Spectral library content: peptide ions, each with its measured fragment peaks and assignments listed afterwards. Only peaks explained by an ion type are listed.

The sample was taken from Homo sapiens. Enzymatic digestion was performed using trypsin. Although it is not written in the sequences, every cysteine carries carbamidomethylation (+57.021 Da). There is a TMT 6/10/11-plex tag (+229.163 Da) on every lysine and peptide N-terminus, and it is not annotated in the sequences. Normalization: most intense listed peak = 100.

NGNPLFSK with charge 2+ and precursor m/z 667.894
230.170 100 whole tag
316.219 6 a1
344.214 7 b1
376.275 26 y1
401.234 9 b2
463.306 23 y2
487.285 23 a3
498.252 6 b3-NH3
515.278 39 b3
610.374 23 y3
612.333 7 b4
697.416 5 a5
725.410 15 b5
820.516 35 y5
872.487 9 b6
How sure: 0.99

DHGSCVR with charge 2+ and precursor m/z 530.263
110.071 19 imm H
112.087 3 imm R-NH3
133.043 15 imm C(cam)
158.092 10 y1-NH3
175.119 47 y1
195.087 4 HG internal
230.171 26 whole tag
232.112 9 CV-CO internal
257.159 5 y2-NH3
260.108 3 CV internal
274.188 5 y2
345.197 36 b1
454.263 9 a2
482.257 5 b2
539.275 10 b3
578.271 17 y5
608.295 9 b4-H2O
626.311 15 b4
697.322 5 y6-H2O
698.309 11 y6-NH3
715.330 100 y6
758.345 12 a5
786.341 11 b5
How sure: 0.99

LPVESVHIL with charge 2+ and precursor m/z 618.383
110.072 100 imm H
223.155 8 HI-CO internal
230.170 11 whole tag
251.150 6 HI internal
315.261 8 a1
324.169 2 SVH internal
343.255 15 b1
382.243 2 y3
539.375 7 b3
668.420 17 b4
727.450 1 a5
737.441 12 b5-H2O
755.450 31 b5
836.508 7 b6-H2O
854.517 25 b6
How sure: 0.98